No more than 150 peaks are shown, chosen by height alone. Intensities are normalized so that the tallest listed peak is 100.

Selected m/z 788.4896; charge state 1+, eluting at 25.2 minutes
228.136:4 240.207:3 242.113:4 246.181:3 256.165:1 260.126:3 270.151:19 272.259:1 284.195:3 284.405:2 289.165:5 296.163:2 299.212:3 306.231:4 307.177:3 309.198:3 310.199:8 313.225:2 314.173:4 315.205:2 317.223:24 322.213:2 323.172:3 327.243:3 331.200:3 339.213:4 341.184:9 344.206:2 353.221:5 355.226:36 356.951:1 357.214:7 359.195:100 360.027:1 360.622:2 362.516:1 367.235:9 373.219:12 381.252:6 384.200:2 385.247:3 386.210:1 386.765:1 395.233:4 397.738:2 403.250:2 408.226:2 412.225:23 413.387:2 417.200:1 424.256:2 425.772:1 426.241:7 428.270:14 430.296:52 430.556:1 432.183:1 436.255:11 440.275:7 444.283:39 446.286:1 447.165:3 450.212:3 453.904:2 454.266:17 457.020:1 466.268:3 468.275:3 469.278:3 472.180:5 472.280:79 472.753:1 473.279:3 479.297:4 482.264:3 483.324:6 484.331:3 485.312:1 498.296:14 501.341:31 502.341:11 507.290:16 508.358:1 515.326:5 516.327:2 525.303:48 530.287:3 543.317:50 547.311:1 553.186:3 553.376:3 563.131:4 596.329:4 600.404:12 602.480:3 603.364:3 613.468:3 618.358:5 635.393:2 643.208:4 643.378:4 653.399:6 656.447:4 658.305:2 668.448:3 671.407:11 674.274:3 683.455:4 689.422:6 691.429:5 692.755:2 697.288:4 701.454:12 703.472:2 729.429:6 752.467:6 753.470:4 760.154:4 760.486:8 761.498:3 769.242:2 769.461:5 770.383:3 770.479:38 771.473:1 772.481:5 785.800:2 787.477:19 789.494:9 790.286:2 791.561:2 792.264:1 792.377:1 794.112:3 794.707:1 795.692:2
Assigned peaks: y2 +KV = 246.181 | y3 +A = 317.223 | y4 +L = 430.296 | y5 +A = 501.341 | y6 +V = 600.404 | y7 +T = 701.454 | b4 = 359.195 | b5 +L = 472.280 | b6 +A = 543.317 | b7 +K = 671.407 | y3-18 = 299.212 | y7-18 = 683.455 | b4-18 = 341.184 | b5-18 = 454.266 | b6-18 = 525.303 | b7-18 = 653.399 | a4 = 331.200 | a5 = 444.283 | a6 = 515.326 | p-18 = 770.479 | p-17 = 771.473 | internal-ALA = 256.165 | internal-VAL = 284.195 | internal-LAK = 313.225 | internal-TVAL = 385.247 | b5 M+1 = 473.279 | y5 M+1 = 502.341 | a6 M+1 = 516.327
Proposed peptides:
1. STVALAKV (0.99)
Elemental formula: C35H65N9O11
Explained intensity: 55%

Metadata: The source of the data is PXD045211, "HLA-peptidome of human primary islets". The material is from Homo sapiens. Conditions of this sample: material: pancreatic islets; clinical group: non-diabetic donor; treatment: none (untreated); extract: HLA class I-bound peptides (W6/32 immunoprecipitation). The peptides were not produced by a protease digestion step. The spectra were recorded on timsTOF SCP.